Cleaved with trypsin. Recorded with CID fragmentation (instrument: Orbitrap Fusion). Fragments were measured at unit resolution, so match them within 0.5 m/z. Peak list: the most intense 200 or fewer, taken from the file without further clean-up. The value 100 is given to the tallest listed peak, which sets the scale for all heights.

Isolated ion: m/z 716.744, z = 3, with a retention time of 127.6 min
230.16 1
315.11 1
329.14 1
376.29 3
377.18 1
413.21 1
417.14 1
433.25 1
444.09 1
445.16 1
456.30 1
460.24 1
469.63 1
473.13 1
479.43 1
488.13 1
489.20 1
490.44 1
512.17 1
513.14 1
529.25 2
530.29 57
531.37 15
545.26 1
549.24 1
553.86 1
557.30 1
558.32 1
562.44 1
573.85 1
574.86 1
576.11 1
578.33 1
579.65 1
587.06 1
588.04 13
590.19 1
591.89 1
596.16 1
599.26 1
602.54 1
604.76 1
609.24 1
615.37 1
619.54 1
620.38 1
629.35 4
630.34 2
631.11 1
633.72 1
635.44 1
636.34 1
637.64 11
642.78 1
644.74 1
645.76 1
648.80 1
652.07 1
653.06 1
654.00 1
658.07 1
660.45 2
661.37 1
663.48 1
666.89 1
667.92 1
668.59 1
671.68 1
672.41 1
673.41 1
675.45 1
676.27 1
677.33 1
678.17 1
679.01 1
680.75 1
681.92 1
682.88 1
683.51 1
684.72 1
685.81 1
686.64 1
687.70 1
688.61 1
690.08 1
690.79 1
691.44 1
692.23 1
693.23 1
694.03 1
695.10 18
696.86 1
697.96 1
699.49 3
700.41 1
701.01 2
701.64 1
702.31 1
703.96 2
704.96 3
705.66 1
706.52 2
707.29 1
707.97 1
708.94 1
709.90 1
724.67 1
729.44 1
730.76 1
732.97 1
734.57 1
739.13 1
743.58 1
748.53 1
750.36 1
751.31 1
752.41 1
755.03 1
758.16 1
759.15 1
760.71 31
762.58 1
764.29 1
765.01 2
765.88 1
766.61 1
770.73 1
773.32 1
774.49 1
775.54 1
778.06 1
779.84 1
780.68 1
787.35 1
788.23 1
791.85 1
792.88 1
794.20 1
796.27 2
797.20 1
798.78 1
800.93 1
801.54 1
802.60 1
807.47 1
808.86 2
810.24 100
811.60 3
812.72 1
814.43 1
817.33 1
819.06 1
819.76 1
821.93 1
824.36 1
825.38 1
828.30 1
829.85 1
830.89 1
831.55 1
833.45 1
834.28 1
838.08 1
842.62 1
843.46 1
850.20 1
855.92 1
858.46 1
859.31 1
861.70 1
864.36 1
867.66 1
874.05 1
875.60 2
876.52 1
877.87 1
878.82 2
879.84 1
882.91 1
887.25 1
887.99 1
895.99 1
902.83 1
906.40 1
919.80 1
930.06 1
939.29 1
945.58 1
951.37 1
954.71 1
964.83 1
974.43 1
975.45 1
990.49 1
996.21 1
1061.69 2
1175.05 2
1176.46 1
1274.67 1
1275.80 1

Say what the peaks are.
y_1 +K[+229.1629] at 376.29; y_3 +PG at 530.29; y_4 +V at 629.35; b_9^2 at 588.04; b_10^2 +V at 637.64; b_11^2 +D at 695.10; b_13^2 +MV at 810.24; b_12^2 or y_5 at 760.71; y_1 iso1 at 377.18; y_4 iso1 at 630.34

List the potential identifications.
1) [+229.1629]-FLK[+42.0106]SGDAAIVDMVPGK[+229.1629]	0.99

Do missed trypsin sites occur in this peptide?
No missed sites.

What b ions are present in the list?
b9, b10, b11 and b13.

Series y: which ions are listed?
y1, y3 and y4.

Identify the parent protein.
Elongation factor 1-alpha 1 (EEF1A1, P68104), residues 393 to 408 (other genes whose proteins hold it: 1).